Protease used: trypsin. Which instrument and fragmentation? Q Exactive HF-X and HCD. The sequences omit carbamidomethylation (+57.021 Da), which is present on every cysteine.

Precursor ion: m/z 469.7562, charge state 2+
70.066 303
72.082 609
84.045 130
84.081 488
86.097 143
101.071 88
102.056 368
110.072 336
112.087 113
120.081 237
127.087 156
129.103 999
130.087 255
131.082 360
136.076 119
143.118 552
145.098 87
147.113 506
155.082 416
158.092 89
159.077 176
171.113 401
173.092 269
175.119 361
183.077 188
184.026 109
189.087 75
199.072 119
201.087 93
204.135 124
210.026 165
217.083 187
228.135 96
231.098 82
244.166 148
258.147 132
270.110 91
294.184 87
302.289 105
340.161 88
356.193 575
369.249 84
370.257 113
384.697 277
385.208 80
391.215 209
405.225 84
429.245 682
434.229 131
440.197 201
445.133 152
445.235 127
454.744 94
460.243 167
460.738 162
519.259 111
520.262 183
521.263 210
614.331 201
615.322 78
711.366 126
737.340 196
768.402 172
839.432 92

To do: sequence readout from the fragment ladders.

The precursor ion (m/z 469.7562, charge 2+) has a neutral mass of 937.498 Da.

Reading from the C-terminal end, the y series starts at water plus a proton (19.018):
y1 147.113: +128.095 = K
y2 204.135: +57.022 = G
y4 429.245: +225.110 = a gap that could be P + Q
y6 614.331: +185.086 = a gap that could be A + N, or G + Q
y8 768.402: +154.071 = a gap that could be G + P
y9 839.432: +71.030 = A
The whole peptide (MH+) lies 99.07 above the last y ion, matching V

Reading from the N-terminal end, the b series starts at a proton (1.007):
b2 171.113: +170.106 = a gap that could be A + V, or G + L/I
b3 228.135: +57.022 = G

The complement of y 614.331 lies 97.05 from b 228.135: P

These singly charged ions give only part of the sequence: VAGP[gap 185.086][gap 225.110]GK.

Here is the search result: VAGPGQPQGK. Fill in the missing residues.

185.086 Da is GQ, whose residues add up to 185.080.
225.110 Da is PQ, whose residues add up to 225.111.
The peptide's calculated mass is 937.498 Da.

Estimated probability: 99%
Peak annotations: 70.066 = imm(P) | 72.082 = imm(V) | 84.045 = imm(Q-NH3) | 84.081 = imm(K-NH3) | 101.071 = imm(Q) | 129.103 = y1-H2O | 130.087 = y1-NH3 | 143.118 = a2 | 147.113 = y1 | 171.113 = b2 | 204.135 = y2 | 228.135 = b3 | 340.161 = internal-GPGQ | 356.193 = y7²⁺ | 429.245 = y4 | 614.331 = y6 | 768.402 = y8 | 839.432 = y9